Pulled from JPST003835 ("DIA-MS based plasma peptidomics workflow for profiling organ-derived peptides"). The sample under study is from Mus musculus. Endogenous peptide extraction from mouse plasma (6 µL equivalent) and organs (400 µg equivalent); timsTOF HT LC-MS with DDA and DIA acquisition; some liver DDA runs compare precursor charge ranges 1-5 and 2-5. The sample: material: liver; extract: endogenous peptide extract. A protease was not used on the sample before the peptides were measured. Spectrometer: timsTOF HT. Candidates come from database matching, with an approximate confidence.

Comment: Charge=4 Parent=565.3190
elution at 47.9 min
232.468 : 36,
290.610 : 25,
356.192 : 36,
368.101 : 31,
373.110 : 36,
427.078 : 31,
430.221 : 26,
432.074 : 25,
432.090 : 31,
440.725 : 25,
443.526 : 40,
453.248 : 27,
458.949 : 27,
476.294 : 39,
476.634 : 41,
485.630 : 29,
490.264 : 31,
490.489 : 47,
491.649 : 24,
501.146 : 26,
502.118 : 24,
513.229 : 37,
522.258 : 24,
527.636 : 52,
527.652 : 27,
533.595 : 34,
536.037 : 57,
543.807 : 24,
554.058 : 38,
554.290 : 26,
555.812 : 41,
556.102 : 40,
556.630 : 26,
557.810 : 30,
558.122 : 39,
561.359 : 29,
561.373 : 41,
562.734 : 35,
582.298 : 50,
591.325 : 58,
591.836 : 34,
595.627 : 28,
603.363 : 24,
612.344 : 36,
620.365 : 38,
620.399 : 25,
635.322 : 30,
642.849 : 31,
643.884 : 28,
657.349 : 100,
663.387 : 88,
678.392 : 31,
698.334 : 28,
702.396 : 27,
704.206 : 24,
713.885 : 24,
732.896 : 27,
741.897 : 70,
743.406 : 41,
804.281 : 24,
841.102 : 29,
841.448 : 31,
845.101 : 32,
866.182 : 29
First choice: AVREVFHTGLAMLGLPPLSHI - fairly high, 90%
PTMs: none
Molecular formula: C104H168N28O26S
Precursor error: +2.8 ppm
Matched intensity: 17%
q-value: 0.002
Neutral mass: 2257.247 Da
What each peak is: 356.192 = y3+ | 663.387 = y6+ | 702.396 = b6+ | 555.812 = b10++ | 591.325 = b11++ | 741.897 = b14++ | 490.264 = b9-H2O++ | 732.896 = b14-H2O++